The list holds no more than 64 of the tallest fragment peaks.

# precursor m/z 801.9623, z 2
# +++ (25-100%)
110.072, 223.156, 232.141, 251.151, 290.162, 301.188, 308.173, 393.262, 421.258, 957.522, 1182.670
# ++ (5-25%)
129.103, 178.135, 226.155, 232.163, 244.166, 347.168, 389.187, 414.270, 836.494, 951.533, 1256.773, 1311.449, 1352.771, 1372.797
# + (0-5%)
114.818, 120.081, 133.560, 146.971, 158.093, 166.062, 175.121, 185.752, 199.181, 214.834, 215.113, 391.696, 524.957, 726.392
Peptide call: HLGIPKPFGPVIN[Deamidated]GR
Match probability: 99%
Elemental formula: C75H119N21O18
Calculated mass: 1601.9042 Da
Precursor mass error: +3.6 ppm
Matched intensity: 80%
Bonds covered: 7 of 14
Source protein: Protein-arginine deiminase type-4 (PADI4, Q9UM07)
Location: 595-609
Order taken from the database: H1-L2, P5-K6, P7-I12
Annotated peaks: 110.072 Imm-H; 120.081 Imm-F; 158.093 y_1-NH3; 175.121 y_1; 215.113 y_2-NH3; 223.156 a_2; 226.155 internal-PK; 232.141 y_2; 251.151 b_2; 290.162 b_3-H2O; 308.173 b_3; 347.168 y_3; 393.262 a_4; 421.258 b_4; 957.522 y_9; 1182.670 y_11; 1352.771 y_13

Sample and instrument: Derived from Homo sapiens. The protein sample was treated with trypsin for digestion. Peptides were fragmented with HCD.